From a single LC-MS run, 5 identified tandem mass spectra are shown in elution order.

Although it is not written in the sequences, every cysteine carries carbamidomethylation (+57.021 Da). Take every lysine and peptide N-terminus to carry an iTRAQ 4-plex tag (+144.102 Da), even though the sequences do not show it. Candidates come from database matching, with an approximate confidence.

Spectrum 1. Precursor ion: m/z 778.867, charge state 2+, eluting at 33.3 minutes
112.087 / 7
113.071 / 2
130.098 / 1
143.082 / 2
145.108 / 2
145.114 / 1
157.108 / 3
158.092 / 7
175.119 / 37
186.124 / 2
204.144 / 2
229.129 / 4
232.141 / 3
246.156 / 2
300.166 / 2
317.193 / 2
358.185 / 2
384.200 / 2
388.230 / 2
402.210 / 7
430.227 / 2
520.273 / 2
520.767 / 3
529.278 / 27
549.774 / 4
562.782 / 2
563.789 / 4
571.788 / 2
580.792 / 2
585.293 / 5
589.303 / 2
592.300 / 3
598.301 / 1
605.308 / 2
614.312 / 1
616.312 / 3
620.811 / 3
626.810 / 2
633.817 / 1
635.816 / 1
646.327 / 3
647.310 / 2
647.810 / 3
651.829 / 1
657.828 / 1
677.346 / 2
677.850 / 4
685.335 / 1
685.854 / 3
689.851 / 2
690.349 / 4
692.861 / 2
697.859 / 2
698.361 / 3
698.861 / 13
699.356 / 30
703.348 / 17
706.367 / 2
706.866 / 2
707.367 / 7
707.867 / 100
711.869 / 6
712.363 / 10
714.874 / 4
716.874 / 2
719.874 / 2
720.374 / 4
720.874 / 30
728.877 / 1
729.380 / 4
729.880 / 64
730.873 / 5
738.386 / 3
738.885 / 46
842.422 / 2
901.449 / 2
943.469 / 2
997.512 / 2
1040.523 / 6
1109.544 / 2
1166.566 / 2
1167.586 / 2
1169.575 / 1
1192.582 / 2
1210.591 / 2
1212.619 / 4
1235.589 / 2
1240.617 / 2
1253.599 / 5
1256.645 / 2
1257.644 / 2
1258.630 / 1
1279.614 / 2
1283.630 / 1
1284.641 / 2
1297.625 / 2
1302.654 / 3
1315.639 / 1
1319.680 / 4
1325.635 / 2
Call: STS(+79.97)PTRGGGGSAAAR
Conf.: 0.99
Formula: C55[13C]3H102N22[15N]O25P
Source protein: Protein FAM117B (Fam117b, Q3U3E2)
Protein positions: 86-100
Explained peaks:
| m/z | ion |
|---|---|
| 729.88 | parent-H3PO4++ |
| 175.12 | y1 |
| 529.28 | y12++ |
| 703.35 | y9 |
| 112.09 | immonium R-NH3 |
| 158.09 | y1-NH3 |
| 402.21 | b3-H3PO4 |
| 1040.52 | y12-NH3 |
| 229.13 | y2-NH3 |
| 563.79 | y13-H3PO4++ |
| 646.33 | y8 |
| 520.77 | y12-NH3++ |
| 232.14 | b1 |
| 157.11 | y1-H2O |
| 246.16 | y2 |
| 842.42 | y10-NH3 |
| 1284.64 | b14-H3PO4 |
| 300.17 | y3-NH3 |
| 520.27 | y12-H2O++ |
| 943.47 | y11-NH3 |
| 204.14 | a1 |
| 430.23 | y10++ |
| 317.19 | y3 |
| 145.11 | intact tag |
| 388.23 | y4 |
| 571.79 | b12-H3PO4++ |
| 589.30 | y7 |
| 685.34 | y9-H2O |
| 614.31 | y14-H3PO4++ |

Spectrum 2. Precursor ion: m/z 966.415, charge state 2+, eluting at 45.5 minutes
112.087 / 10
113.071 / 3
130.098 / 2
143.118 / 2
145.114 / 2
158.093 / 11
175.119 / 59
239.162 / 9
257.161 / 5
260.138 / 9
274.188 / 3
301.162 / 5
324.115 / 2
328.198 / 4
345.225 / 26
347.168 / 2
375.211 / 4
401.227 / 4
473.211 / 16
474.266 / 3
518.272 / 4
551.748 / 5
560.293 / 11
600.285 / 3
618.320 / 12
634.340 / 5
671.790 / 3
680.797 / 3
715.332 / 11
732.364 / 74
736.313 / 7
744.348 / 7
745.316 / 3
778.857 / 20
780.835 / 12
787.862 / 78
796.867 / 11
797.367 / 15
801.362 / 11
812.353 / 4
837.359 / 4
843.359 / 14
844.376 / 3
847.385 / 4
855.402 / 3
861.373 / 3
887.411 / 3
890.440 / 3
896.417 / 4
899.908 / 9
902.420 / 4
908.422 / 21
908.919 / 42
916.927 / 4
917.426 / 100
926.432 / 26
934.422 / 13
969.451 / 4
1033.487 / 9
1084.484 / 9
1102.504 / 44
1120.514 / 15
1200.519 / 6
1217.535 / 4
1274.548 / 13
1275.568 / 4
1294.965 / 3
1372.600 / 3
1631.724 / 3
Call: DSGRGDS(+79.97)VSDNGSEAVR
Conf.: 0.99
Formula: C68[13C]3H119N25[15N]O35P
Source protein: Programmed cell death protein 4 (Pdcd4, Q61823)
Protein positions: 70-86
Explained peaks:
| m/z | ion |
|---|---|
| 917.43 | parent-H3PO4++ |
| 787.86 | y16-H3PO4++ |
| 732.36 | y7 |
| 175.12 | y1 |
| 345.23 | y3 |
| 1274.55 | y13-H3PO4 |
| 934.42 | y9 |
| 618.32 | y6 |
| 780.84 | b15-H3PO4++ |
| 715.33 | y7-NH3 |
| 560.29 | b4 |
| 801.36 | b7-H3PO4 |
| 158.09 | y1-NH3 |
| 112.09 | immonium R-NH3 |
| 1033.49 | y10 |
| 260.14 | b1 |
| 744.35 | y15-H3PO4++ |
| 551.75 | b10-H3PO4++ |
| 257.16 | y2-NH3 |
| 301.16 | internal SGR |
| 328.20 | y3-NH3 |
| 847.39 | y8 |
| 1217.54 | y12-H3PO4 |
| 745.32 | b14-H3PO4++ |
| 274.19 | y2 |
| 600.29 | b5-NH3 |
| 680.80 | b13-H3PO4++ |
| 474.27 | y4 |
| 347.17 | b2 |

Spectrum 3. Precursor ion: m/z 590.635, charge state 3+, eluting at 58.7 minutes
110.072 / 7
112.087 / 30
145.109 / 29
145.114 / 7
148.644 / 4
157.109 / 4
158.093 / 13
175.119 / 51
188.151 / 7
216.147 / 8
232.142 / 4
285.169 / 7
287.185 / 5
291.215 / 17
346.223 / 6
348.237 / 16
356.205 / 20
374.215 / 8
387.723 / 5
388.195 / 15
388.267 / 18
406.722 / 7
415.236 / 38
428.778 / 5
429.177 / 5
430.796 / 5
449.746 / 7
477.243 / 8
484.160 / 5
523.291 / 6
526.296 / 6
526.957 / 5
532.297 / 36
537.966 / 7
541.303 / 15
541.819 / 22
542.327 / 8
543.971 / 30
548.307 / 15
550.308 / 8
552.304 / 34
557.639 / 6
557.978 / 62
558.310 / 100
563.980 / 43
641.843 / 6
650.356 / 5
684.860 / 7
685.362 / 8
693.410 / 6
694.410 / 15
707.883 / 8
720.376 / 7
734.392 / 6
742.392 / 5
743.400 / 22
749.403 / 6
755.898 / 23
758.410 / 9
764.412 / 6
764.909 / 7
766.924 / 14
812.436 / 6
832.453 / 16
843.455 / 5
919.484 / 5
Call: AASPFRS(+79.97)PVRGASSR
Conf.: 0.98
Formula: C69[13C]3H121N25[15N]O24P
Source protein: BAG family molecular chaperone regulator 3 (Bag3, Q9JLV1)
Protein positions: 268-282
Explained peaks:
| m/z | ion |
|---|---|
| 558.31 | parent-H3PO4+++ M+1 |
| 557.98 | parent-H3PO4+++ |
| 175.12 | y1 |
| 415.24 | y8++ |
| 112.09 | immonium R-NH3 |
| 145.11 | intact tag |
| 356.21 | b3-H2O |
| 158.09 | y1-NH3 |
| 374.22 | b3 |
| 216.15 | b1 |
| 477.24 | y5 |
| 406.72 | y8-NH3++ |
| 449.75 | y9-H3PO4++ |
| 285.17 | internal RGA |
| 188.15 | a1 |
| 346.22 | a3 |
| 749.40 | b14-H3PO4++ |
| 812.44 | y8-NH3 |
| 843.46 | b7-H3PO4 |
| 387.72 | b6++ |
| 287.19 | b2 |
| 157.11 | y1-H2O |

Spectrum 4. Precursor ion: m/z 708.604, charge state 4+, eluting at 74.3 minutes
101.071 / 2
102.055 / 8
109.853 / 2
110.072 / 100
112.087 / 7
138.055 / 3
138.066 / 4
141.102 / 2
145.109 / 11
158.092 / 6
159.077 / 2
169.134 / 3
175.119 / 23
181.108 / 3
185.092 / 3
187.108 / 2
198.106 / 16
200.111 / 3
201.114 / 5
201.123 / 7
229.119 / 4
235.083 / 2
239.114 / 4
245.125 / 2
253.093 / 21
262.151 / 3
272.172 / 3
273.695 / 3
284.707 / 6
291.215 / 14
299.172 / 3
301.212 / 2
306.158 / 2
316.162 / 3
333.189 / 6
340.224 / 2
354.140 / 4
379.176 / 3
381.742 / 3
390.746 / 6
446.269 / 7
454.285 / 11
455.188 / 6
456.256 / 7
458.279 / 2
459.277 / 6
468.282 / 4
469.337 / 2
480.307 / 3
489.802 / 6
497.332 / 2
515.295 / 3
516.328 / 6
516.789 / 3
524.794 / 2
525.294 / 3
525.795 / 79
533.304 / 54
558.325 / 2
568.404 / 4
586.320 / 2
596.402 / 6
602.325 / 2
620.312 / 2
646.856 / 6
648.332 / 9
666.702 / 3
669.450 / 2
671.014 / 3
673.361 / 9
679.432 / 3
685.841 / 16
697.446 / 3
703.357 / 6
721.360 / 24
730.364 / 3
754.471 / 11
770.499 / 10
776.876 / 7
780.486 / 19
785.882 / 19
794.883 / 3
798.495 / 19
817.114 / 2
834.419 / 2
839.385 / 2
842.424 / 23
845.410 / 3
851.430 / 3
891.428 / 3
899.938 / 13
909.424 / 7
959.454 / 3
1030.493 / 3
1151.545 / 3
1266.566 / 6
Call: RPVVTTHDLEAPSRANS(+79.97)QDSLASR
Conf.: 0.95
Formula: C111[13C]3H192N38[15N]O43P
Source protein: Microtubule-associated protein 1S (Map1s, Q8C052)
Protein positions: 446-469
Explained peaks:
| m/z | ion |
|---|---|
| 110.07 | immonium H |
| 525.80 | b8++ |
| 533.30 | y5 |
| 721.36 | y14-H3PO4++ |
| 175.12 | y1 |
| 842.42 | y16-H3PO4++ |
| 253.09 | internal HD |
| 785.88 | y15-H3PO4++ |
| 798.50 | b6 |
| 780.49 | b6-H2O |
| 685.84 | y13-H3PO4++ |
| 899.94 | y17-H3PO4++ |
| 145.11 | intact tag |
| 770.50 | a6 |
| 648.33 | y6 |
| 102.06 | immonium E |
| 201.12 | internal VT |
| 446.27 | y4 |
| 112.09 | immonium R-NH3 |
| 333.19 | y3 |
| 1266.57 | y11-H2O |
| 459.28 | b7-H2O++ |
| 158.09 | y1-NH3 |
| 596.40 | b4 |
| 390.75 | b6-H2O++ |
| 646.86 | b10++ |
| 455.19 | internal TTHD |
| 468.28 | b7++ |
| 568.40 | a4 |
| 354.14 | internal THD |
| 239.11 | internal TH |
| 229.12 | internal DL |
| 959.45 | y9-H3PO4 |
| 516.79 | b8-H2O++ |
| 262.15 | y2 |
| 679.43 | b5-H2O |
| 515.30 | y5-H2O |
| 1030.49 | y10-H3PO4 |
| 480.31 | b3-NH3 |
| 316.16 | y3-NH3 |
| 845.41 | y8-H3PO4 |
| 697.45 | b5 |
| 185.09 | internal PS |
| 245.13 | y2-NH3 |
| 669.45 | a5 |
| 101.07 | immonium Q |
| 340.22 | b5-H2O++ |
| 301.21 | b1 |
| 469.34 | a3 |
| 497.33 | b3 |
| 159.08 | internal AS |

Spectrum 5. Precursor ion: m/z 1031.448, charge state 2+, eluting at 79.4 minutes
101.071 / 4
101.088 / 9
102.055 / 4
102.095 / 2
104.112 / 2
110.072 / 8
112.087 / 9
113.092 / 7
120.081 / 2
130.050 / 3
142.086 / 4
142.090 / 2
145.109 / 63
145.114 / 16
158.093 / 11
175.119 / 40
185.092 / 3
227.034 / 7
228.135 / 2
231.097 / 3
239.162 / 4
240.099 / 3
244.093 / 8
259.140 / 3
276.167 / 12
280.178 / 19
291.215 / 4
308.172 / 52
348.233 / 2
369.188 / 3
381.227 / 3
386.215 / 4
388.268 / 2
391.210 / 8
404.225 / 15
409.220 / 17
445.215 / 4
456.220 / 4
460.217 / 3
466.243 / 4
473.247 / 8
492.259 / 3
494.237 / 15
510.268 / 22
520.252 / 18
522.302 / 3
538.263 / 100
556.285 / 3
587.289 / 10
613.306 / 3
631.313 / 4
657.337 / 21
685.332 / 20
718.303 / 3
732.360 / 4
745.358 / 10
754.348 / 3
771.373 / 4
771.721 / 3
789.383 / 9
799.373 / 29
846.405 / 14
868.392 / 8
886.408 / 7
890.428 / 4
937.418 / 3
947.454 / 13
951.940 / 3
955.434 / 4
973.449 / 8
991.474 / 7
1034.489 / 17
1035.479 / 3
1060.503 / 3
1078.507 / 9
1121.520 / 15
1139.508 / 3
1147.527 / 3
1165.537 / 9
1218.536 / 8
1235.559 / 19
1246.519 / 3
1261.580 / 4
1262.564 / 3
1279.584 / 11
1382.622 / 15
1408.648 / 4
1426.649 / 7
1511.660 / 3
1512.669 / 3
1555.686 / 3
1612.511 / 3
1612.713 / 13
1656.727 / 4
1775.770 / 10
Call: YTEFNSSTTGTGTS(+79.97)QTR
Conf.: 0.95
Formula: C79[13C]3H129N23[15N]O36P
Source protein: Adhesion G protein-coupled receptor E5 (Adgre5, Q9Z0M6)
Protein positions: 793-809
Explained peaks:
| m/z | ion |
|---|---|
| 538.26 | b3 |
| 145.11 | intact tag |
| 308.17 | b1 |
| 175.12 | y1 |
| 799.37 | b5 |
| 510.27 | a3 |
| 657.34 | a4 |
| 685.33 | b4 |
| 280.18 | a1 |
| 520.25 | b3-H2O |
| 409.22 | b2 |
| 404.23 | y3 |
| 276.17 | y2 |
| 1279.58 | y13-H3PO4 |
| 158.09 | y1-NH3 |
| 789.38 | y8-H3PO4 |
| 1078.51 | y11-H3PO4 |
| 112.09 | immonium R-NH3 |
| 1165.54 | y12-H3PO4 |
| 391.21 | b2-H2O |
| 868.39 | b6-H2O |
| 473.25 | y4-H3PO4 |
| 991.47 | y10-H3PO4 |
| 886.41 | b6 |
| 1426.65 | y14-H3PO4 |
| 631.31 | y6-H3PO4 |
| 955.43 | b7-H2O |
| 890.43 | y9-H3PO4 |
| 102.06 | immonium E |
| 386.22 | y3-H2O |
| 732.36 | y7-H3PO4 |
| 101.07 | immonium Q |
| 1555.69 | y15-H3PO4 |
| 231.10 | internal TE |
| 259.14 | y2-NH3 |
| 381.23 | a2 |
| 120.08 | immonium F |

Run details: Species: Mus musculus. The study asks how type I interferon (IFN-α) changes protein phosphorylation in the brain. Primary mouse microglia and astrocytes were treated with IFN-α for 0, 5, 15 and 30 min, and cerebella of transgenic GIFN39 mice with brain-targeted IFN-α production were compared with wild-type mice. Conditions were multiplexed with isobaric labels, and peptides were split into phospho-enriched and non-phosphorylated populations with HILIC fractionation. Sample details: material: primary astrocytes; extract: singly phosphorylated peptides; fraction: 2. The protein sample was treated with trypsin for digestion. Recorded on Q Exactive.